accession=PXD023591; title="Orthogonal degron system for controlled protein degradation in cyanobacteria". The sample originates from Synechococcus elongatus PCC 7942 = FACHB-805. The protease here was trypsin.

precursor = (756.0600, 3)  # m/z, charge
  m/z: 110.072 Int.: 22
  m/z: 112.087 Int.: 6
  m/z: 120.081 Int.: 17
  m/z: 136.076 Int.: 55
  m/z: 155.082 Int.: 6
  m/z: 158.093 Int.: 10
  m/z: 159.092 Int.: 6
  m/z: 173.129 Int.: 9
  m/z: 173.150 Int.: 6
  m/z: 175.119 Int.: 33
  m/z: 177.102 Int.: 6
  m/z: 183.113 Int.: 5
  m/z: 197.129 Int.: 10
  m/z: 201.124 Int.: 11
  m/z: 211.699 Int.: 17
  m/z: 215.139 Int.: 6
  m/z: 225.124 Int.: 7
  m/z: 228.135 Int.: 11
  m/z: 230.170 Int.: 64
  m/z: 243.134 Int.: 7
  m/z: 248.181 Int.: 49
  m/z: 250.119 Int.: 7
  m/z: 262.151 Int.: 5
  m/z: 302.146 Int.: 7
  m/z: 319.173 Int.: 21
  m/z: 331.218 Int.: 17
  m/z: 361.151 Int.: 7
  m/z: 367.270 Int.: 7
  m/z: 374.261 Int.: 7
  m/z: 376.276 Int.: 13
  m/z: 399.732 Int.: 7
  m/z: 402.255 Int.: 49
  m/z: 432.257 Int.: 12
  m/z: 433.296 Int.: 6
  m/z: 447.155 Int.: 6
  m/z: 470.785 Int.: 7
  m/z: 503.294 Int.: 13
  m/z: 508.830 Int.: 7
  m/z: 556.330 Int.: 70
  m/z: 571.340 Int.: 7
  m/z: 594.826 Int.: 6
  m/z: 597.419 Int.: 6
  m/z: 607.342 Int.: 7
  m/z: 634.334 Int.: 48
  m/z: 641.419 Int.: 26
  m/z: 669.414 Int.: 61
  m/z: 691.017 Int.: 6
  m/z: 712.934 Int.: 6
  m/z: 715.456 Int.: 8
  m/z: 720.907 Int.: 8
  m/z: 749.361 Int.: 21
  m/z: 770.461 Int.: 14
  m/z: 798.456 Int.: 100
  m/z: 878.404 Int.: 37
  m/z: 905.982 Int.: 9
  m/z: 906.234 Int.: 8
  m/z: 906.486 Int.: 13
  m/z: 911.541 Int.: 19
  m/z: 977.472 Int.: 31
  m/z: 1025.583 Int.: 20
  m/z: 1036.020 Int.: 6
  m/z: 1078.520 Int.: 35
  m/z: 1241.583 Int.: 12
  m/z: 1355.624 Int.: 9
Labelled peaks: 175.119 = y1+, 262.151 = y2+, 319.173 = y3+, 432.257 = y4+, 503.294 = y5+, 634.334 = y6+, 749.361 = y7+, 878.404 = y8+, 977.472 = y9+, 1078.520 = y10+, 1241.583 = y11+, 1355.624 = y12+, 331.218 = b1+, 402.255 = b2+, 556.330 = b4+, 669.414 = b5+, 798.456 = b6+, 911.541 = b7+, 1025.583 = b8+, 158.093 = y1-NH3+, 302.146 = y3-NH3+, 374.261 = a2+, 641.419 = a5+, 770.461 = a6+, 155.082 = int PG, 173.129 = int TV-CO, 183.113 = int TV-H2O, 201.124 = int TV, 215.139 = int IE-CO, 225.124 = int IE-H2O, 228.135 = int LN, 243.134 = int IE, 447.155 = int EDMA, 112.087 = R-NH3 immonium, 136.076 = Y immonium, 230.170 = cleaved tag
Peptide: [TMT6plex]-TAPGIELNYTVEDMAIGSR
Estimated probability: 99%
Modifications: a TMT 6/10/11-plex tag on the N-terminus
Formula: C95[13C]4H161N24[15N]O33S
Mass error: +3.0 ppm
Cleavages seen: 17 of 18
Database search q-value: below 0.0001
Protein: Carboxymethylenebutenolidase (Synpcc7942_0089, Q31S48)
Location: 71-89
Organism: Synechococcus elongatus
Order taken from the database: P3-G4